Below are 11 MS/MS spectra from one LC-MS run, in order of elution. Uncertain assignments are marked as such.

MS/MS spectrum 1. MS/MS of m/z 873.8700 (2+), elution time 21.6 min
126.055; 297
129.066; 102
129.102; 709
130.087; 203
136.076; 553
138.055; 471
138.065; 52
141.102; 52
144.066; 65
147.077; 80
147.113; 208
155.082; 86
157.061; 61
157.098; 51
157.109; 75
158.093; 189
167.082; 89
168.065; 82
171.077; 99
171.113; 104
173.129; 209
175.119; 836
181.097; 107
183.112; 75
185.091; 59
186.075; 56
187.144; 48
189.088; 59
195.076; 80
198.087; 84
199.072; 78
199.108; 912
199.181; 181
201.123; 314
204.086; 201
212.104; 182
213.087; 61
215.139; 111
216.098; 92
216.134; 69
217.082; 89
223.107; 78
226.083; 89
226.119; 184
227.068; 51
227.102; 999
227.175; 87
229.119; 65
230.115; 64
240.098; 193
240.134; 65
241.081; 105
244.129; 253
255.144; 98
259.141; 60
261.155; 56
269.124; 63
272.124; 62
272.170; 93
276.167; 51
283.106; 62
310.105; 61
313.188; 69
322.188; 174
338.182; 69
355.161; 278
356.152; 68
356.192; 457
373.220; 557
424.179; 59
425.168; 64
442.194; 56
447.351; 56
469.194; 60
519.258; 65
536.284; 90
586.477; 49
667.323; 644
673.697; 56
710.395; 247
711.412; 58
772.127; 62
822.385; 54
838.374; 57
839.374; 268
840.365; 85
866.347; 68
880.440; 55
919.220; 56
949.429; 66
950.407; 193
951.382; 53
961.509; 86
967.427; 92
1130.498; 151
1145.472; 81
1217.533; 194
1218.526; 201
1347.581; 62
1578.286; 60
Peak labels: 175.119 = y1+ +R; 276.167 = y2+ +T; 373.220 = y3+ +P; 536.284 = y4+ +Y; 667.323 = y5+ +M; 839.374 = y7+ +GD; 967.427 = y8+ +Q; 1130.498 = y9+ +Y; 1217.533 = y10+ +S; 272.124 = b3+ +SSP; 157.109 = y1-H2O+; 158.093 = y1-NH3+; 259.141 = y2-NH3+; 356.192 = y3-NH3+; 519.258 = y4-NH3+; 949.429 = y8-H2O+; 950.407 = y8-NH3+; 157.061 = b2-H2O+; 147.077 = a2+; 244.129 = a3+; 136.076 = Y immonium; 1218.526 = y10+ M+1
ID: SSPEQ(+0.98)SYQGDMYPTR
Match probability: 0.70
Other possibilities: SSPEQSYQGDMYPTR picked at isotope +1 - 0.25
The 1 Da shift has two readings: isotope or deamidation.

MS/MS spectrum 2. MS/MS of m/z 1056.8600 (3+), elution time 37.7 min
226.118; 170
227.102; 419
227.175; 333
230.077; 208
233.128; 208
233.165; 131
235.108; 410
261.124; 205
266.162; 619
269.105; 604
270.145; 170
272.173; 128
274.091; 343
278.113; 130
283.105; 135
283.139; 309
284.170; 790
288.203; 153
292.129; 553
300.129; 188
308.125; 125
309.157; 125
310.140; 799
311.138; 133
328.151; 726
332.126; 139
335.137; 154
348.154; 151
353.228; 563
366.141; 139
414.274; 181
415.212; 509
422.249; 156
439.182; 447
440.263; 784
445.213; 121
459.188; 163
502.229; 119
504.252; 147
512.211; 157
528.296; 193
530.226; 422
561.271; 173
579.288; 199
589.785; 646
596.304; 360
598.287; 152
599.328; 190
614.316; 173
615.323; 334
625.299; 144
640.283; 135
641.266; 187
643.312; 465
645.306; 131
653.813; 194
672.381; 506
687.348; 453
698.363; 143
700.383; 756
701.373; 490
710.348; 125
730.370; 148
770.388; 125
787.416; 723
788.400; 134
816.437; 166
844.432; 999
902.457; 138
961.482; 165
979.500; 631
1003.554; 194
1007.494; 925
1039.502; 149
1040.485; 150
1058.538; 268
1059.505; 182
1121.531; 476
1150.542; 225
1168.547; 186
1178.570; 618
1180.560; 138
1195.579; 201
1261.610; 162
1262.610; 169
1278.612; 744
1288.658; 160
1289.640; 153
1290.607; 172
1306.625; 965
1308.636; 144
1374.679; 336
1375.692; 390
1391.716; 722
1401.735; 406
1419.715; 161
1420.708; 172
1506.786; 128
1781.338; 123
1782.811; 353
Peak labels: 284.170 = y2+ +HK; 415.212 = y3+ +M; 528.296 = y4+ +L; 599.328 = y5+ +A; 730.370 = y6+ +M; 353.228 = b3+ +RPV; 440.263 = b4+ +S; 700.383 = b6+ +PY; 787.416 = b7+ +S; 844.432 = b8+ +G; 1007.494 = b9+ +Y; 504.252 = b9++; 1121.531 = b10+ +N; 561.271 = b10++; 1178.570 = b11+ +G; 589.785 = b11++; 1306.625 = b12+ +Q; 653.813 = b12++; 1419.715 = b13+ +L; 710.348 = b13++; 266.162 = y2-H2O+; 1039.502 = y9-H2O+; 1040.485 = y9-NH3+; 1168.547 = y10-NH3+; 422.249 = b4-H2O+; 770.388 = b7-NH3+; 645.306 = b12-NH3++; 672.381 = a6+; 816.437 = a8+; 979.500 = a9+; 1391.716 = a13+; 300.129 = internal NGQ; 308.125 = internal YSG; 310.140 = internal PTE-H2O; 328.151 = internal PTE; 332.126 = internal EMA; 335.137 = internal GYN; 348.154 = internal SPY; 445.213 = internal EMAL; 459.188 = internal PTEM; 530.226 = internal PTEMA; 643.312 = internal PTEMAL; 1420.708 = b13+ M+1
ID: RPVSPYSGYNGQLLTSVYQPTEMALMHK picked at isotope +1
Match probability: 0.90

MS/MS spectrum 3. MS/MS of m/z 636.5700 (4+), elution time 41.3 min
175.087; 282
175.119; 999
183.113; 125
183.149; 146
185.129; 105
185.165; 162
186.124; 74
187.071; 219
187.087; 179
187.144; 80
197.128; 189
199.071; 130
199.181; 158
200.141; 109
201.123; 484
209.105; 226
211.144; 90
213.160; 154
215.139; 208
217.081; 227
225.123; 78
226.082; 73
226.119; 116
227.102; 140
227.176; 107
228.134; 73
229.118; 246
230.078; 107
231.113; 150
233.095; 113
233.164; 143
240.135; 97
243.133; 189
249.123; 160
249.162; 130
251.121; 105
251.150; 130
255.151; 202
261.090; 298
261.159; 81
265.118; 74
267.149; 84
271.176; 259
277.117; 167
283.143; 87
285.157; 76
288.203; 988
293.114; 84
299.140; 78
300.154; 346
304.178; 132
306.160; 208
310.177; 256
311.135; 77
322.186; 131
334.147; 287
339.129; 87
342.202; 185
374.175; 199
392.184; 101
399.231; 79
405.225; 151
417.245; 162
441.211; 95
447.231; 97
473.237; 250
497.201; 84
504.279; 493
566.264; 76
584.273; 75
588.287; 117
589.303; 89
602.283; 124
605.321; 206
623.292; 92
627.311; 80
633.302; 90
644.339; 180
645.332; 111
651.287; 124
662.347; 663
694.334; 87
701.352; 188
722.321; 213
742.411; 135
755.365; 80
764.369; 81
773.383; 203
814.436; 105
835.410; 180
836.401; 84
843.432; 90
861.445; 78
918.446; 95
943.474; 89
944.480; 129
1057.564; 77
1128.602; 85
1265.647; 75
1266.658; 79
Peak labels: 175.119 = y1+ +R; 288.203 = y2+ +L; 417.245 = y3+ +E; 504.279 = y4+ +S; 605.321 = y5+ +T; 662.347 = y6+ +G; 861.445 = y8+ +AQ; 300.154 = b3+ +LGE; 447.231 = b4+ +F; 633.302 = b5+ +W; 918.446 = b8+ +LGN(+0.98); 271.176 = y2-NH3+; 399.231 = y3-H2O+; 644.339 = y6-H2O+; 645.332 = y6-NH3+; 773.383 = y7-NH3+; 843.432 = y8-H2O+; 944.480 = y9-H2O+; 473.237 = y9-NH3++; 1057.564 = y10-H2O+; 1128.602 = y11-H2O+; 1265.647 = y12-H2O+; 1266.658 = y12-NH3+; 322.186 = internal IHA
ID: LGEFWLGN(+0.98)DNIHALTAQGTSELR
Match probability: 0.50
Other possibilities: LGEFWLGNDN(+0.98)IHALTAQGTSELR - 0.35; LGEFWLGNDNIHALTAQGTSELR picked at isotope +1 - 0.10

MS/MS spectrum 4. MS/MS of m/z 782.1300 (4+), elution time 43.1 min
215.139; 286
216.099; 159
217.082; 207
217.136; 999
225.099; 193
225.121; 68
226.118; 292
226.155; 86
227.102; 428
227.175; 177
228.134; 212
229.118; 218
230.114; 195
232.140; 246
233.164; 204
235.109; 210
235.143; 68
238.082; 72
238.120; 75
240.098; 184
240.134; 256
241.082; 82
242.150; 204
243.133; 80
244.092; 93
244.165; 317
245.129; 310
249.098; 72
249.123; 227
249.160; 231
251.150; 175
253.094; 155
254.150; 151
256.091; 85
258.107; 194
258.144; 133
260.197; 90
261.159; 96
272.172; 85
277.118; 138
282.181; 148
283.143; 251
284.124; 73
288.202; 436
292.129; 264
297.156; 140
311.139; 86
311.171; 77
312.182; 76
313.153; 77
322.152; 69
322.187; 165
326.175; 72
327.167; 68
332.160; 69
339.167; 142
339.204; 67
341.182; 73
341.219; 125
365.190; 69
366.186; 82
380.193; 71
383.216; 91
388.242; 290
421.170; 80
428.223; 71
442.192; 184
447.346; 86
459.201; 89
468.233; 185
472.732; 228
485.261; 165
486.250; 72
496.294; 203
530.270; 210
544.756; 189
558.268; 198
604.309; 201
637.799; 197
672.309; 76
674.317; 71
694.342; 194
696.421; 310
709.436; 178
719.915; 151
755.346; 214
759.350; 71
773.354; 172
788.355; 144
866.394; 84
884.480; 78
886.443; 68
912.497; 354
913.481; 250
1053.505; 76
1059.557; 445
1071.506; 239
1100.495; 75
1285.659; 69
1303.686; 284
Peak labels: 388.242 = y3+ +GRR; 283.143 = y8+++; 472.732 = y9++ +P; 544.756 = y11++ +GS; 637.799 = y12++ +W; 694.342 = y13++ +L; 235.109 = b2+ +FS; 459.201 = b4+ +SH; 558.268 = b5+ +V; 672.309 = b7+ +GG; 773.354 = b8+ +T; 886.443 = b9+ +L; 1071.506 = b11+ +GQ; 485.261 = y4-H2O+; 486.250 = y4-NH3+; 243.133 = y4-H2O++; 759.350 = y7-NH3+; 1053.505 = b11-H2O+; 530.270 = a5+
ID: FSSHVGGTLGQFYQEVLWGSPAASDDGRR picked at isotope +1
Match probability: 0.90

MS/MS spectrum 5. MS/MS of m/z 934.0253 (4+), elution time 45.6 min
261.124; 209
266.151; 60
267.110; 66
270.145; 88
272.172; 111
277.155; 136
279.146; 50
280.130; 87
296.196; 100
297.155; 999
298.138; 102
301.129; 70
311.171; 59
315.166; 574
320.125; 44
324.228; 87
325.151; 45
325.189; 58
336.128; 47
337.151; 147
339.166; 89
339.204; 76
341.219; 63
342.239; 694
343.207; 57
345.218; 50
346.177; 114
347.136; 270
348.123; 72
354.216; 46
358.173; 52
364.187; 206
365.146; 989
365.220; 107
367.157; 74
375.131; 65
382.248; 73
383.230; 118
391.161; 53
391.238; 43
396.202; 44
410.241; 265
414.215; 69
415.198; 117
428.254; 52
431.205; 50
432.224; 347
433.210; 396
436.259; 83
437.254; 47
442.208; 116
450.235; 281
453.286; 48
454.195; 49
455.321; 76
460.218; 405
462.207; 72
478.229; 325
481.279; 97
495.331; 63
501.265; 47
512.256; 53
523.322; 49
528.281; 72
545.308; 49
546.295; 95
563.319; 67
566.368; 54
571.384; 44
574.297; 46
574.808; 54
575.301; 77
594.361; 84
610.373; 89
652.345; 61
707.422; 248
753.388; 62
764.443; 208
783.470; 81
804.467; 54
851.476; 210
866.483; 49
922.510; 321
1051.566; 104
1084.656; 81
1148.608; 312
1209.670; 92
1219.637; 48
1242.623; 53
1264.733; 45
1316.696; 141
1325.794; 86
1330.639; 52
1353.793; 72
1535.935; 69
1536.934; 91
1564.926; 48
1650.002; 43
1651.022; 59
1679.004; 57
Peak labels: 272.172 = y2+ +PR; 343.207 = y3+ +A; 610.373 = y6+ +PAV; 707.422 = y7+ +P; 354.216 = y7++; 764.443 = y8+ +G; 851.476 = y9+ +S; 922.510 = y10+ +A; 1051.566 = y11+ +E; 1148.608 = y12+ +P; 574.808 = y12++; 1219.637 = y13+ +A; 1316.696 = y14+ +P; 339.204 = b3+ +LPQ; 410.241 = b4+ +A; 523.322 = b5+ +L; 594.361 = b6+ +A; 382.248 = a4+; 495.331 = a5+; 566.368 = a6+
ID: LPQALAPLPPRLPELAPTAPLPYPAPEASGPPAVAPR
Match probability: 0.90

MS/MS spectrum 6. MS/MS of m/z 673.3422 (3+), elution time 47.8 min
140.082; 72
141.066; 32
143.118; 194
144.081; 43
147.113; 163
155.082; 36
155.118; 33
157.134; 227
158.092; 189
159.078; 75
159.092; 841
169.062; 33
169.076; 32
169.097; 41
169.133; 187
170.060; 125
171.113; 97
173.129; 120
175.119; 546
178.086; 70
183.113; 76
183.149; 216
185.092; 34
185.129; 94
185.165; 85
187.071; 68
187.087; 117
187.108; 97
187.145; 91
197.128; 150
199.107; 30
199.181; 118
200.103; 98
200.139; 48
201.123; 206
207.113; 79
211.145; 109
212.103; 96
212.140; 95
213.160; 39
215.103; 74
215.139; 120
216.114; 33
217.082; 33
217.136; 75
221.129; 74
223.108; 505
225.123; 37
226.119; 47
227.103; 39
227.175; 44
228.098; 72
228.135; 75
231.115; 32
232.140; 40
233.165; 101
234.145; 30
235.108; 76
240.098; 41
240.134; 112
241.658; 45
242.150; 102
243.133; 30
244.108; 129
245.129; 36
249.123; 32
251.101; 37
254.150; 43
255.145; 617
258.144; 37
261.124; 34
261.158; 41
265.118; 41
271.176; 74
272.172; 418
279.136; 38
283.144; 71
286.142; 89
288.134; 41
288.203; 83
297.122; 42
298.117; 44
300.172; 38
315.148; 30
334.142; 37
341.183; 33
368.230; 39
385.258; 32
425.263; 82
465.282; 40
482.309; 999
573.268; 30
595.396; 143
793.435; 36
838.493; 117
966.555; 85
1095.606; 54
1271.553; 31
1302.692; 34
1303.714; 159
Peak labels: 175.119 = y1+ +R; 272.172 = y2+ +P; 385.258 = y3+ +L; 482.309 = y4+ +P; 241.658 = y4++; 595.396 = y5+ +I; 838.493 = y7+ +GW; 966.555 = y9+ +GA; 1095.606 = y10+ +E; 251.101 = b2+ +SY; 158.092 = y1-NH3+; 255.145 = y2-NH3+; 368.230 = y3-NH3+; 465.282 = y4-NH3+; 334.142 = b3-H2O+; 223.108 = a2+; 141.066 = internal TG-H2O; 159.078 = internal TG; 169.062 = internal EG-H2O; 173.129 = internal SL-CO; 183.113 = internal SL-H2O; 183.149 = internal IP-CO; 187.071 = internal EG; 201.123 = internal SL; 211.145 = internal IP; 216.114 = internal GW-CO; 240.134 = internal GSL-H2O; 244.108 = internal GW; 258.144 = internal GSL; 265.118 = internal YT; 300.172 = internal LW; 315.148 = internal WQ; 159.092 = W immonium
ID: SYTGSLWQEGAGWIPLPR
Match probability: 0.99

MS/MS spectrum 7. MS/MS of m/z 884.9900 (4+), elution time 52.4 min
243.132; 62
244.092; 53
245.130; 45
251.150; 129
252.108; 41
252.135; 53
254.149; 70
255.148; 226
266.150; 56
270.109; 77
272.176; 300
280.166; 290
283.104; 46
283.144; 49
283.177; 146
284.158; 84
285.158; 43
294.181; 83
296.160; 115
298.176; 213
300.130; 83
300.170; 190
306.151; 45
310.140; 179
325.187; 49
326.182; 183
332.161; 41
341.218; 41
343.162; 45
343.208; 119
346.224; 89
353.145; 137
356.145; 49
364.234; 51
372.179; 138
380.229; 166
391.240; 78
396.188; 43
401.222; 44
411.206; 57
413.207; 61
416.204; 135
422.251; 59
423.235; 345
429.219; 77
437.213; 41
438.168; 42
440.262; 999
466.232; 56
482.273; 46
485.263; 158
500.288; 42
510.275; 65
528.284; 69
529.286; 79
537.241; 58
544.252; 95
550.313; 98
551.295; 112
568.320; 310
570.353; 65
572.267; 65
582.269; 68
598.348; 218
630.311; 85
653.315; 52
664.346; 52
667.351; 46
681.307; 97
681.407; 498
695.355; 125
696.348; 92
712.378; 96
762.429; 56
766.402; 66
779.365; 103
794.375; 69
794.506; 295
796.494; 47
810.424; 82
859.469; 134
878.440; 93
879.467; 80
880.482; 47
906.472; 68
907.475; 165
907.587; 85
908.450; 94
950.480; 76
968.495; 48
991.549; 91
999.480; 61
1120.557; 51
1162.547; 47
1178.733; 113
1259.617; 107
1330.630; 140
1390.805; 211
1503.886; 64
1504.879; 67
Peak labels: 343.208 = y3+ +PAR; 440.262 = y4+ +P; 568.320 = y5+ +Q; 681.407 = y6+ +L; 1178.733 = y11+; 1390.805 = y13+ +PD; 1503.886 = y14+ +L; 300.170 = b2+ +WL; 712.378 = b6+; 326.182 = y3-NH3+; 422.251 = y4-H2O+; 423.235 = y4-NH3+; 551.295 = y5-NH3+; 510.275 = b4-NH3+; 695.355 = b6-NH3+; 272.176 = a2+; 880.482 = p-NH3++++; 266.150 = internal PPA; 270.109 = internal PDG; 280.166 = internal PLS-H2O; 285.158 = internal LNG; 294.181 = internal VPP; 298.176 = internal PLS; 300.130 = internal NGQ; 310.140 = internal PPD; 332.161 = internal LSM; 341.218 = internal LLN; 364.234 = internal HLL; 372.179 = internal PHH; 429.219 = internal PLSM; 485.263 = internal PHHL; 528.284 = internal PLSMV; 544.252 = internal PPDPH; 598.348 = internal PHHLL; 681.307 = internal PPDPHH; 529.286 = internal PLSMV M+1; 1504.879 = y14+ M+1
ID: WLLNGQPLSMVPPDPHHLLPDGTLLLLQPPAR picked at isotope +1
Match probability: 0.90

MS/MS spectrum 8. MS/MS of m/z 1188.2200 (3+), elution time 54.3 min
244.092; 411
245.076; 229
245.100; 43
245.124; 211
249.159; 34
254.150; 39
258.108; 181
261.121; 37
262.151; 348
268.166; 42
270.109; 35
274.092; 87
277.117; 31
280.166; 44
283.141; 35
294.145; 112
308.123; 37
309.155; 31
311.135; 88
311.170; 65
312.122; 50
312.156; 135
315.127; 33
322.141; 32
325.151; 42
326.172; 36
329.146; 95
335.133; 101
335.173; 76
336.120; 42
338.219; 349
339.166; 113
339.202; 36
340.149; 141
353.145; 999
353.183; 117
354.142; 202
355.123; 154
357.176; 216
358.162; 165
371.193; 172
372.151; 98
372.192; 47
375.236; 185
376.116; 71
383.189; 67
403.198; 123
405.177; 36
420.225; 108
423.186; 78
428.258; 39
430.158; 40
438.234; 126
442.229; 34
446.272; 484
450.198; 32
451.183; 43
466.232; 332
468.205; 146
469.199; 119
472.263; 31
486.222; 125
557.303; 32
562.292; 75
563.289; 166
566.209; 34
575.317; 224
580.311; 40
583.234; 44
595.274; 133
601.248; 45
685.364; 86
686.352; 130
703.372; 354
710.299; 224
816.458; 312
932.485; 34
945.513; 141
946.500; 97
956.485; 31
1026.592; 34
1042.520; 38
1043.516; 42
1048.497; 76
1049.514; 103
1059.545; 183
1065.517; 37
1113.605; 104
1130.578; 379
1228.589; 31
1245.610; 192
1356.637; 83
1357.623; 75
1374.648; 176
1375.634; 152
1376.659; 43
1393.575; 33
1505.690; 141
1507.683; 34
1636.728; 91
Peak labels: 262.151 = y2+ +SR; 375.236 = y3+ +L; 446.272 = y4+ +A; 575.317 = y5+ +E; 703.372 = y6+ +Q; 816.458 = y7+ +I; 1059.545 = y9+ +NE; 1130.578 = y10+ +A; 1245.610 = y11+ +D; 1374.648 = y12+ +E; 1505.690 = y13+ +M; 245.124 = y2-NH3+; 428.258 = y4-H2O+; 557.303 = y5-H2O+; 685.364 = y6-H2O+; 686.352 = y6-NH3+; 1042.520 = y9-NH3+; 1228.589 = y11-NH3+; 1356.637 = y12-H2O+; 1357.623 = y12-NH3+; 338.219 = b3-H2O+; 339.202 = b3-NH3+; 311.135 = internal QEA-H2O; 315.127 = internal ANE; 329.146 = internal QEA; 340.149 = internal IED-H2O; 353.183 = internal QIE-H2O; 357.176 = internal IDQ; 358.162 = internal IED; 371.193 = internal QIE; 372.151 = internal QDQ; 376.116 = internal MED; 430.158 = internal EDAN; 442.229 = internal IQEA; 486.222 = internal DQIE; 1043.516 = y9-NH3+ M+1
ID: QVKIDQIEDLQDQLEDM(+15.99)MEDANEIQEALSR
Match probability: 0.85

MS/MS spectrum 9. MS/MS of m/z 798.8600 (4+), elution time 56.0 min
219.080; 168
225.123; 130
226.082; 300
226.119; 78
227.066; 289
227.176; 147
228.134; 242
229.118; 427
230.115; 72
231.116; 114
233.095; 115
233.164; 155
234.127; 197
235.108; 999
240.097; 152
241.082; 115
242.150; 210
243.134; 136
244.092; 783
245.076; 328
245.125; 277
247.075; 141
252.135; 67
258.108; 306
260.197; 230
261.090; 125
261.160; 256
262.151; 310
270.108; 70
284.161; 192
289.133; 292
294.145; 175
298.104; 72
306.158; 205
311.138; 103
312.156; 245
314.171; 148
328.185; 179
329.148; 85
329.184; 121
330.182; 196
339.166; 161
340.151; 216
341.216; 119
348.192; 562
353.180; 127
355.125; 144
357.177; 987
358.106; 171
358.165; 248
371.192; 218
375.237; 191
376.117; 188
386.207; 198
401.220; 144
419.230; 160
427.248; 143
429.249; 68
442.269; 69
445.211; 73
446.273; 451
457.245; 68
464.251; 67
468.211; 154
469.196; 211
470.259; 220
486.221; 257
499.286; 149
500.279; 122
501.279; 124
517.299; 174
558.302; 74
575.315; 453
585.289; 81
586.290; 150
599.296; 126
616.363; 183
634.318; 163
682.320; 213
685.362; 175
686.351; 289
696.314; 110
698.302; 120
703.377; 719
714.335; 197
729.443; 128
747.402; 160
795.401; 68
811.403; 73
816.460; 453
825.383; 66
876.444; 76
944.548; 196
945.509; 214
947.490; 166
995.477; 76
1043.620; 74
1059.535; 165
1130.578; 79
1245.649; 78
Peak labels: 262.151 = y2+ +SR; 375.237 = y3+ +L; 446.273 = y4+ +A; 575.315 = y5+ +E; 703.377 = y6+ +Q; 816.460 = y7+ +I; 945.509 = y8+ +E; 1059.535 = y9+ +N; 1130.578 = y10+ +A; 229.118 = b2+ +ID; 357.177 = b3+ +Q; 470.259 = b4+ +I; 599.296 = b5+ +E; 714.335 = b6+ +D; 245.125 = y2-NH3+; 429.249 = y4-NH3+; 685.362 = y6-H2O+; 686.351 = y6-NH3+; 464.251 = y8-H2O++; 339.166 = b3-H2O+; 340.151 = b3-NH3+; 696.314 = b6-H2O+; 329.184 = a3+; 442.269 = a4+; 311.138 = internal QEA-H2O; 314.171 = internal EAL; 329.148 = internal QEA; 353.180 = internal QIE-H2O; 358.106 = internal EDM-H2O; 371.192 = internal QIE; 376.117 = internal EDM; 486.221 = internal DQIE
ID: IDQIEDLQ(+0.98)DQLEDMMEDANEIQEALSR
Match probability: 0.45
Other possibilities: IDQIEDLQDQ(+0.98)LEDMMEDANEIQEALSR - 0.40; IDQIEDLQDQLEDMMEDANEIQEALSR picked at isotope +1 - 0.15

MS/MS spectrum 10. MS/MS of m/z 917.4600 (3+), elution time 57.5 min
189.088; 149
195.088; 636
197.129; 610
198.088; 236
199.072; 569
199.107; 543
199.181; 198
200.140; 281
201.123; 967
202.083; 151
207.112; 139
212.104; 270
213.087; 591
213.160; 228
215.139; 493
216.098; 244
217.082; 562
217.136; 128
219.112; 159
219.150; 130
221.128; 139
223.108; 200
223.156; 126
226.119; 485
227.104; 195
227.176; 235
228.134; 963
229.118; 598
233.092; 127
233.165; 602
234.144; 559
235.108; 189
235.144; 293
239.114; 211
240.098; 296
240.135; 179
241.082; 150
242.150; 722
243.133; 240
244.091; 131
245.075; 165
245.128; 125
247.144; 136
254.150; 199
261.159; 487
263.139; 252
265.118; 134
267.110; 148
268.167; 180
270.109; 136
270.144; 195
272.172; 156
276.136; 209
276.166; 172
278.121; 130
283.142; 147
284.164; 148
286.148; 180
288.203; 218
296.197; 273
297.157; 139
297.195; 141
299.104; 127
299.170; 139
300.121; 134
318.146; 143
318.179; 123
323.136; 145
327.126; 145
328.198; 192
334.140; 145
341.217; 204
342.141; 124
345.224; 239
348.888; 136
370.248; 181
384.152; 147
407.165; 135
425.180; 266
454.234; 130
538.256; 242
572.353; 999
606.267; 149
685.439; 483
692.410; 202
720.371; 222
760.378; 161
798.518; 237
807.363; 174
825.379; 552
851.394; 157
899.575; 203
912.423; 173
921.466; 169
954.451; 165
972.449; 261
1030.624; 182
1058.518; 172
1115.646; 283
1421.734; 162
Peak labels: 288.203 = y2+ +LR; 345.224 = y3+ +G; 572.353 = y6+ +GGL; 685.439 = y7+ +L; 798.518 = y8+ +I; 899.575 = y9+ +T; 1115.646 = y11+ +SE; 195.088 = b2+ +GH; 425.180 = b4+ +TE; 538.256 = b5+ +I; 825.379 = b8+ +DTA; 972.449 = b9+ +F; 328.198 = y3-NH3+; 278.121 = b3-H2O+; 407.165 = b4-H2O+; 318.146 = b6-H2O++; 807.363 = b8-H2O+; 228.134 = internal LGG; 318.179 = internal AFV; 341.217 = internal ILGG
ID: GHTEIDTAFVYSEGQSETILGGLGLR
Match probability: 0.60
Other possibilities: GHTEIDTAFLYSDGQSETILGGLGLR - 0.30
Another sequence also explains some of the peaks.

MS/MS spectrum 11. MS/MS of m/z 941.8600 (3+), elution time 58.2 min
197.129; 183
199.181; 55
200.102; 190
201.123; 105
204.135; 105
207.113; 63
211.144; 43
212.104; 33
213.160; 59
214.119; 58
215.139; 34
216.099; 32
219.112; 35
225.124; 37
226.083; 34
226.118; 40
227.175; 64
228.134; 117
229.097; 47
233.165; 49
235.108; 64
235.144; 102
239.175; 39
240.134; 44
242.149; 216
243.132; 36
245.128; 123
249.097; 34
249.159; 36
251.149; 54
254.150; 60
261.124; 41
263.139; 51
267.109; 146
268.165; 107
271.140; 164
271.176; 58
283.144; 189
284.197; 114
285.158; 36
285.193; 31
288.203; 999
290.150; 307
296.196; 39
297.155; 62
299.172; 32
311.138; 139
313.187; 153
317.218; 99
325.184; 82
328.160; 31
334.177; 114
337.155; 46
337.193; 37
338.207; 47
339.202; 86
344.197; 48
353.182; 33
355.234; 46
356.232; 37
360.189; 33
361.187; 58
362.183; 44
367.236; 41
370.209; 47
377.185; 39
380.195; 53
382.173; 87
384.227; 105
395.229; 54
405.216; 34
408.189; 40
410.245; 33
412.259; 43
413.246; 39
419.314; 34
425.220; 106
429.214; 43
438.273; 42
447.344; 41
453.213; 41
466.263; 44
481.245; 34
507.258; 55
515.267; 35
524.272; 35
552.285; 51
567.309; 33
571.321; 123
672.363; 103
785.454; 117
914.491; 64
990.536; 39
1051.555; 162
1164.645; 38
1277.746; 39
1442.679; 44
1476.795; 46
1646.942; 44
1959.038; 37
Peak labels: 288.203 = y2+ +IR; 571.321 = y5+ +PAD; 672.363 = y6+ +T; 785.454 = y7+ +I; 914.491 = y8+ +E; 1051.555 = y9+ +H; 1164.645 = y10+ +L; 1277.746 = y11+ +L; 1476.795 = y14+ +GAA; 1646.942 = y16+ +VA; 290.150 = b3+ +AAF; 453.213 = b4+ +Y; 552.285 = b5+ +V; 271.176 = y2-NH3+; 384.227 = y7-H2O++; 425.220 = a4+; 200.102 = internal AGA; 228.134 = internal GAV; 242.149 = internal VAA; 271.140 = internal AAQ; 284.197 = internal LLG; 299.172 = internal GAVA; 313.187 = internal AQL; 334.177 = internal YVA; 355.234 = internal QLL; 362.183 = internal LHE-H2O; 370.209 = internal VAAQ; 380.195 = internal LHE; 382.173 = internal AFY; 405.216 = internal YVAA; 412.259 = internal QLLG; 481.245 = internal AFYV
ID: AAFYVAAQLLGAVAGAALLHEITPADIR picked at isotope +1
Match probability: 0.90

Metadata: The sample originates from Homo sapiens. The study asks whether protein cargo in exosomes stays ubiquitylated, by profiling the proteome and ubiquitylation sites of human urinary exosomes. Exosome proteins were fractionated and analysed as a total proteome. Ubiquitin-remnant peptides were enriched by immunoprecipitation to map ubiquitylation sites and linkage types. Sample conditions: material: urinary exosomes. The digesting enzyme was trypsin. Fragment ions were generated by HCD.